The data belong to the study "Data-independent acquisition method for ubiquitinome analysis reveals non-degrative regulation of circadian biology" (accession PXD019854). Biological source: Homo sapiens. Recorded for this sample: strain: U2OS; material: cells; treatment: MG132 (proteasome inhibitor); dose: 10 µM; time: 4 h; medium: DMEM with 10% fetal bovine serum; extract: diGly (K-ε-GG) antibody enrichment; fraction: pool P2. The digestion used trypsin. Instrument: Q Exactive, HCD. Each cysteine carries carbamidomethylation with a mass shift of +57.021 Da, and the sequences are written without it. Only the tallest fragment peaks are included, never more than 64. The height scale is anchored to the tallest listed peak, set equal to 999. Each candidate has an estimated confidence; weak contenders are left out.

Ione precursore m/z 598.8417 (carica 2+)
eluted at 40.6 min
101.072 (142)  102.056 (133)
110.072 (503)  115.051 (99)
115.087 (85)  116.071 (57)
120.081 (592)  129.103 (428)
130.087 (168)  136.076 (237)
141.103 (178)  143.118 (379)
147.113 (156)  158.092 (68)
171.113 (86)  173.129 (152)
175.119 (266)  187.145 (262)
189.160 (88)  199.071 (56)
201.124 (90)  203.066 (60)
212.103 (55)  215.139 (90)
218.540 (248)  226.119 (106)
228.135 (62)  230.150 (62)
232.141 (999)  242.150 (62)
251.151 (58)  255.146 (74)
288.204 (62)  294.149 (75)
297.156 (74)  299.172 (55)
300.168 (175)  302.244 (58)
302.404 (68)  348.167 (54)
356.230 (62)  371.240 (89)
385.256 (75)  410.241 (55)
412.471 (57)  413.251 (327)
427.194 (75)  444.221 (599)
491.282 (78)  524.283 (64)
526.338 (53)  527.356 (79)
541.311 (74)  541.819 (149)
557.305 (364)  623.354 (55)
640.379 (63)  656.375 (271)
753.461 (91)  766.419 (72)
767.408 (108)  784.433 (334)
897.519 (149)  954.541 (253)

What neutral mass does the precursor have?
The expression (m/z − 1.00728) × 2 evaluates to 1195.669 Da.

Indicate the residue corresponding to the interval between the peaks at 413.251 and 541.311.
Gap: 128.060 | Match: glutamine (Q) | Residue mass: 128.059

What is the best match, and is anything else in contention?
K(gg)GIQVLPDGR
Chance of being right: 0.99
Alternatives: n/a

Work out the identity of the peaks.
y1 at 175.12; y2 at 232.14; y4 at 444.22; y5 at 557.31; y6 at 656.38; y7 at 784.43; y8 at 897.52; y9 at 954.54; b2 at 300.17; b3 at 413.25; b4 at 541.31; b5 at 640.38; b6 at 753.46; y1-NH3 at 158.09; y4-NH3 at 427.19; y7-H2O at 766.42; y7-NH3 at 767.41; b4-NH3 at 524.28; b5-NH3 at 623.35; a3 at 385.26; internal-GI-CO at 143.12; internal-GI at 171.11; internal-QV at 228.14; internal-IQ at 242.15; internal-GIQ at 299.17; immonium Q at 101.07

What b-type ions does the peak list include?
b2, b3, b4, b5 and b6.

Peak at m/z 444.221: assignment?
It is y4 at m/z 444.221: the last 4 residues (PDGR), charge 1+.

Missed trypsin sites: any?
None present.